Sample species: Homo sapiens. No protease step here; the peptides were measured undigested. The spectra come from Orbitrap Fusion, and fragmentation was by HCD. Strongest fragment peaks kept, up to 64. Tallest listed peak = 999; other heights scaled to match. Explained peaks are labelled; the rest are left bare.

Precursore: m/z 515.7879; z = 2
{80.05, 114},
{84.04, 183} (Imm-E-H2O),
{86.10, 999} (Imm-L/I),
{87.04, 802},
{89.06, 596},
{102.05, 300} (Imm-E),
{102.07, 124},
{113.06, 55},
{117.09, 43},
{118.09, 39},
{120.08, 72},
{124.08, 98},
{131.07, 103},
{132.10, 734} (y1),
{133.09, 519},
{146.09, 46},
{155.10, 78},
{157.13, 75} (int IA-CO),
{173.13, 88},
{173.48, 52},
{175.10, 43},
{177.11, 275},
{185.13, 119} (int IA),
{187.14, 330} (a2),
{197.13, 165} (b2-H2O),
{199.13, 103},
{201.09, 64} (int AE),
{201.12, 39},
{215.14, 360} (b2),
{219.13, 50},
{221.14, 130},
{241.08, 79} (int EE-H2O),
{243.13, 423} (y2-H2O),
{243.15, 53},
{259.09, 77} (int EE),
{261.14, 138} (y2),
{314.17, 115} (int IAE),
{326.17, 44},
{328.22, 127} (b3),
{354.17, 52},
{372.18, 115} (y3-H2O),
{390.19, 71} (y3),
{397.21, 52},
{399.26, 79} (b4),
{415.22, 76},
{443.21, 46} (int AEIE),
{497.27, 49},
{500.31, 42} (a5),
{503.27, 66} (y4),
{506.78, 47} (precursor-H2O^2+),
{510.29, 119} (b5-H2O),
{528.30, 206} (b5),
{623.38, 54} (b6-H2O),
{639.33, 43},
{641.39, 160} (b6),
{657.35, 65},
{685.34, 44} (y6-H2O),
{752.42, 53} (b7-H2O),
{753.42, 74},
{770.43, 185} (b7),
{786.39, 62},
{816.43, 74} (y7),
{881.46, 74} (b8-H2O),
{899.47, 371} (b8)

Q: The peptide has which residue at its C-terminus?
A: Leucine or isoleucine [L/I].

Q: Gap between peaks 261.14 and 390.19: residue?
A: Taking the difference yields 129.05, in agreement with glutamate (E), residue mass 129.04.

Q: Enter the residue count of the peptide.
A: Number of residues: 9.

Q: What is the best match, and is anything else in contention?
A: TLIAEIEEL
Confidence in the match: very strong, 99%

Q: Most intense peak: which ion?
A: Peak at m/z 86.10, assigned Imm-L/I: the immonium ion of leucine or isoleucine.

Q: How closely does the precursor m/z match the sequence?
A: Using the theoretical m/z of 515.7870, one obtains an error of +1.8 ppm.